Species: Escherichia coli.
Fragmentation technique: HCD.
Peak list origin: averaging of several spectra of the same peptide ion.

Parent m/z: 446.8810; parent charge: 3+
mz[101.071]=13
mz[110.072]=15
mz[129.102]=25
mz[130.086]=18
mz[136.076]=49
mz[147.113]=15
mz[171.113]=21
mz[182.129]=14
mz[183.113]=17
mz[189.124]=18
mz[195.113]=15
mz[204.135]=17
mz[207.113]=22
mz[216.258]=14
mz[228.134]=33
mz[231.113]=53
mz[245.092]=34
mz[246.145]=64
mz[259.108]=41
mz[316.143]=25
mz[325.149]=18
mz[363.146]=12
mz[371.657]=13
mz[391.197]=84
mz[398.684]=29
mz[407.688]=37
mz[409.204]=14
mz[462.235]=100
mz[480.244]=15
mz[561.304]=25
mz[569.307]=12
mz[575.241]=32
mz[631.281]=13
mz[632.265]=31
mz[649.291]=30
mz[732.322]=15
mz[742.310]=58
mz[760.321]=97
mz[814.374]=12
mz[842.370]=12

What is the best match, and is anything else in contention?
SDRTDGQVAYGK[Acetyl] (prob. 0.99)

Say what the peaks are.
immonium Q: 101.071
immonium Y: 136.076
y1-H2O: 171.113
y1: 189.124
y2-H2O: 228.134
y2: 246.145
b7-H2O^2+: 371.657
y3-H2O: 391.197
y3: 409.204
y4-H2O: 462.235
y4: 480.244
b5: 575.241
b6: 632.265
a7: 732.322
b7-H2O: 742.310
b7: 760.321
b8-NH3: 842.370

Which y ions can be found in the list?
y1, y2, y3 and y4.